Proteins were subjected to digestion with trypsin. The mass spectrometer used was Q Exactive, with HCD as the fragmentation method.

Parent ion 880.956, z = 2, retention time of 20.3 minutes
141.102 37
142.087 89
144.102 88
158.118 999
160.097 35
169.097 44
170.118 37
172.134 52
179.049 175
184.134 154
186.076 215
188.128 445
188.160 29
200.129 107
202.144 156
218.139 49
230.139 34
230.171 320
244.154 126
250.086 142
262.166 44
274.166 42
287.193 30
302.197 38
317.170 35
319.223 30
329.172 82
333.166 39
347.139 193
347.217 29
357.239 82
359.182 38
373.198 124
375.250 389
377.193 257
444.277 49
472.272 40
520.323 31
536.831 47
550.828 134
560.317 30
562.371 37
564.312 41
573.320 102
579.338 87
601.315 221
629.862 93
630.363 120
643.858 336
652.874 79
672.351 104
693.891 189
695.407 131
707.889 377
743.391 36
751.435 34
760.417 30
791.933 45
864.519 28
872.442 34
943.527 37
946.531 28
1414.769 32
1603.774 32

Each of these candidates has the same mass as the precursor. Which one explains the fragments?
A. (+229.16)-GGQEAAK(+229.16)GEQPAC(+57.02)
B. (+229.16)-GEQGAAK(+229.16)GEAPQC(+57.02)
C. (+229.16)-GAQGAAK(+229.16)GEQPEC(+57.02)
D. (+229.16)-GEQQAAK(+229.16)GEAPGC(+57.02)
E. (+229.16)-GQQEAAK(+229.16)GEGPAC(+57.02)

Option A.

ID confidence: 99%
Ion assignments: y1 (179.049) | y2 (250.086) | y3 (347.139) | b1 (287.193) | b3 (472.272) | b4 (601.315) | b5 (672.351) | b6 (743.391) | b7++ (550.828) | b8++ (579.338) | b9++ (643.858) | b10 (1414.769) | b10++ (707.889) | b12++ (791.933) | a3 (444.277) | a4 (573.320) | precursor-NH3++ (872.442) | cleaved tag (230.171)